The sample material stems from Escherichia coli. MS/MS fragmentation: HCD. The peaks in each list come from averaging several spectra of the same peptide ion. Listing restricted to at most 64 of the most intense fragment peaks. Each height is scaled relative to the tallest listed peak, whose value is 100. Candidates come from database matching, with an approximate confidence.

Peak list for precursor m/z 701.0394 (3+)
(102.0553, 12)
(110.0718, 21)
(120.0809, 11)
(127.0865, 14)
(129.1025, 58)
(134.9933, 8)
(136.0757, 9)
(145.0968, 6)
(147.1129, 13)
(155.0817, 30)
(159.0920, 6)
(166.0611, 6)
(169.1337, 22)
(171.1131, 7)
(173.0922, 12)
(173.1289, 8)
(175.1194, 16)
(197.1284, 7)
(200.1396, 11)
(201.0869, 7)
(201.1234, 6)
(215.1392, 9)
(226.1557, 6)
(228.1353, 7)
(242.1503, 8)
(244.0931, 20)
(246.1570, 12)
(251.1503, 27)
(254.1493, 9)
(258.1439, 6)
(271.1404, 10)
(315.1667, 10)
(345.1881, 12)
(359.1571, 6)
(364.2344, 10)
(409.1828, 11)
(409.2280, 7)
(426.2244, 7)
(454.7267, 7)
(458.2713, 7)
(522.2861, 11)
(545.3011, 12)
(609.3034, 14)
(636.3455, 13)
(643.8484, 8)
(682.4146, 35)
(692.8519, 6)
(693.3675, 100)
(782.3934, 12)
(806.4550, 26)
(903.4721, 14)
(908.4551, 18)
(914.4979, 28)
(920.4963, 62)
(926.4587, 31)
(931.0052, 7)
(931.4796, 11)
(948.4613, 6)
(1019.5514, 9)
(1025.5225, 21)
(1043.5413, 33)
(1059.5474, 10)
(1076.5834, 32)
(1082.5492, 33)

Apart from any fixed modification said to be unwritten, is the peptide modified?
No.

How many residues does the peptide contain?
Peptide length = 20 residues.

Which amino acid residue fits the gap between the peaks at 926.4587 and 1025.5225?
gap=99.0638; residue=valine (V); residue mass=99.0684

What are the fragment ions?
* 175.1194 = y1
* 246.1570 = y2
* 636.3455 = y5
* 693.3675 = y6
* 806.4550 = y7
* 920.4963 = y8
* 1019.5514 = y9
* 1076.5834 = y10
* 251.1503 = b2
* 364.2344 = b3
* 926.4587 = b9
* 1025.5225 = b10
* 1082.5492 = b11
* 903.4721 = y8-NH3
* 1059.5474 = y10-NH3
* 908.4551 = b9-H2O
* 454.7267 = b9-H2O++
* 171.1131 = int LG
* 197.1284 = int LT-H2O
* 200.1396 = int NL-CO
* 215.1392 = int LT
* 228.1353 = int NL
* 271.1404 = int GVN
* 102.0553 = imm. E
* 110.0718 = imm. H
* 136.0757 = imm. Y

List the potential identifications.
IHLTSTESGVGVNLGNLYAR (confident)

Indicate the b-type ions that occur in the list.
b2, b3, b9, b10 and b11.

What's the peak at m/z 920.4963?
m/z 920.4963 represents y8, namely the last 8 residues (NLGNLYAR), charge 1+.